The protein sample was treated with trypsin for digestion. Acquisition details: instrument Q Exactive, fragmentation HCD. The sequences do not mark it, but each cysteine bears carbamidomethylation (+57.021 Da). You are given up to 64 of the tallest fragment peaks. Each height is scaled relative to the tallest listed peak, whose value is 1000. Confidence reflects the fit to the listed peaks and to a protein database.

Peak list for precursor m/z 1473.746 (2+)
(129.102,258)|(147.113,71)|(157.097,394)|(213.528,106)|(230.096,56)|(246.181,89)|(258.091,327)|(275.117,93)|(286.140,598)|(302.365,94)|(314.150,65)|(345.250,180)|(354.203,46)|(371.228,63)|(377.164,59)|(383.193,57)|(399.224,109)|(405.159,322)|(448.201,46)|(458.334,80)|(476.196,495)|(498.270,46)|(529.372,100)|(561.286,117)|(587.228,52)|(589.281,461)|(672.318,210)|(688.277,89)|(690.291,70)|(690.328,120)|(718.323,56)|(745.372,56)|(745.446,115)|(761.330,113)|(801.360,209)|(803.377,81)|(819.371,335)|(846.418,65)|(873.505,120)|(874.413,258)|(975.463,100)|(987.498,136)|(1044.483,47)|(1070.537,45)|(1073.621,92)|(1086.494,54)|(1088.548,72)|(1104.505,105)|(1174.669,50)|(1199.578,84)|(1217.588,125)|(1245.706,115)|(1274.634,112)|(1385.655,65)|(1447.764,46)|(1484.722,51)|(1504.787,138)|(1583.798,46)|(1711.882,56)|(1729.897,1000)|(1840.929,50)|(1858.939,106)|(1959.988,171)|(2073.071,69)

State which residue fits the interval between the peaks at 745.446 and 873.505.
Gap: 128.059 | Match: glutamine (Q) | Residue mass: 128.059

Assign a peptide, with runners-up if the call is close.
GVEIPCFALTEPGAGSDATSIQSEAIVVK
Certainty: 0.99

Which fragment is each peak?
129.102 = a(2)+ | 147.113 = y(1)+ | 157.097 = b(2)+ | 230.096 = internal-PC-CO | 246.181 = y(2)+ | 258.091 = internal-PC | 286.140 = b(3)+ | 345.250 = y(3)+ | 371.228 = a(4)+ | 399.224 = b(4)+ | 405.159 = internal-PCF | 458.334 = y(4)+ | 476.196 = internal-PCFA | 529.372 = y(5)+ | 589.281 = internal-PCFAL | 690.328 = internal-PCFALT | 745.446 = y(7)+ | 803.377 = b(7)+ | 846.418 = a(8)+ | 873.505 = y(8)+ | 874.413 = b(8)+ | 987.498 = b(9)+ | 1070.537 = b(10)-H2O+ | 1073.621 = y(10)+ | 1088.548 = b(10)+ | 1174.669 = y(11)+ | 1199.578 = b(11)-H2O+ | 1217.588 = b(11)+ | 1245.706 = y(12)+ | 1274.634 = y(25)++ | 1447.764 = y(14)+ | 1504.787 = y(15)+ | 1711.882 = y(18)-H2O+ | 1729.897 = y(18)+ | 1840.929 = y(19)-H2O+ | 1858.939 = y(19)+ | 1959.988 = y(20)+ | 2073.071 = y(21)+

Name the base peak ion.
m/z 1729.897 = y(18)+; the last 18 residues (PGAGSDATSIQSEAIVVK), charge 1+.